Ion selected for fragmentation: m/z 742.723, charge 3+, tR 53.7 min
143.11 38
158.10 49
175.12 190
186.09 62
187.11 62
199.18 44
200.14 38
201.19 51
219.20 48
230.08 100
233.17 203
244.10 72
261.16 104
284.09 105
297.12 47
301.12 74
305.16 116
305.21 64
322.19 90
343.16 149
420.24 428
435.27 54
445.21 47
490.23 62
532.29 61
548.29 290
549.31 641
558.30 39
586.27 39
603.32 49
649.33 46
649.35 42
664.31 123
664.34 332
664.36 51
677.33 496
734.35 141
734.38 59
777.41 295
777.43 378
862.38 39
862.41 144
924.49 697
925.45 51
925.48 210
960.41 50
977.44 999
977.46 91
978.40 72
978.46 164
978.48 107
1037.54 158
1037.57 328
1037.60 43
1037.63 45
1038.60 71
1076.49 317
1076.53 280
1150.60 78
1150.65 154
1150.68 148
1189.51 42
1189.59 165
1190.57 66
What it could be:
#1 (+304.21)-DQEGQDVLLFIDNIFR: 99%
Formula: C93[13C]7H156N25[15N]O31 | Explained intensity: 60% | Backbone bonds with an ion: 14 of 15 | Measured neutral mass: 2225.147 Da | Order not shown by the fragments: F15-R16
Annotation:
158.10 → y1-NH3
305.16 → y2-NH3
322.19 → y2
420.24 → b1
435.27 → y3
532.29 → y4-NH3
548.29 → b2
549.31 → y4
649.35 → a3
664.34 → y5
677.33 → b3
734.35 → b4
777.43 → y6
862.41 → b5
924.49 → y7
960.41 → b6-NH3
977.44 → b6
1037.57 → y8
1076.53 → b7
1150.65 → y9
1189.59 → b8

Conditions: In terms of species, the sample is from Felis catus. Experimental condition: time: 7 days post-infection. Protease: trypsin. Acquisition instrument: TripleTOF 5600.